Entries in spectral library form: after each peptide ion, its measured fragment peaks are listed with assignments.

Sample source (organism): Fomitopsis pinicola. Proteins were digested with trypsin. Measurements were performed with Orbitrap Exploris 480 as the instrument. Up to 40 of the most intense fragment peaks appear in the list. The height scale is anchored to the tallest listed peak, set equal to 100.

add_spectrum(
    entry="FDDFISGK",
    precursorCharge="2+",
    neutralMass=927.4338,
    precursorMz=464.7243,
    ms2={120.081: (100, "Imm-F"), 129.102: (23, "y1-H2O"), 130.086: (8, "y1-NH3"), 131.082: 11, 136.076: 9, 147.113: (12, "y1"), 159.077: 5, 167.093: 8, 171.114: 6, 173.128: (5, "IS-CO internal"), 175.120: 5, 175.691: 4, 186.126: (7, "y2-H2O"), 191.619: 4, 195.087: 7, 201.124: (11, "IS internal"), 217.098: 5, 226.551: 62, 235.108: (7, "a2"), 260.201: 4, 263.104: (10, "b2"), 284.197: 5, 291.167: (15, "y3"), 294.949: 3, 361.017: 4, 378.131: (9, "b3"), 417.223: 5, 530.306: 13, 623.293: 4, 643.387: 10, 666.351: (8, "y6"), 736.383: 4, 781.377: (14, "y7"), 813.494: 13, 840.177: 4}
)
Confidence: 0.99

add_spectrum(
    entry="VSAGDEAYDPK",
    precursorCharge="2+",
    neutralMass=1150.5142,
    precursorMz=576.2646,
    ms2={120.081: 18, 129.102: (100, "y1-H2O"), 147.112: (4, "y1"), 149.044: 3, 158.963: 4, 159.113: (11, "a2"), 167.055: 4, 169.097: (4, "b2-H2O"), 175.118: 11, 187.108: (7, "b2"), 221.084: 8, 226.529: 3, 226.559: 20, 231.150: 4, 239.095: 10, 240.135: (5, "b3-H2O"), 244.166: (30, "y2"), 276.170: 12, 281.052: 3, 285.009: 8, 286.140: 4, 299.062: 7, 355.070: 32, 355.122: 3, 359.242: 5, 400.986: 3, 405.215: 5, 488.284: 6, 493.743: 5, 502.255: 15, 522.252: (3, "y4"), 617.323: 9, 728.357: 3, 746.367: 19, 837.367: (3, "y7"), 857.389: 10, 875.409: 69, 894.386: (7, "y8"), 965.415: (8, "y9"), 1052.442: (8, "y10")}
)
Confidence: 0.99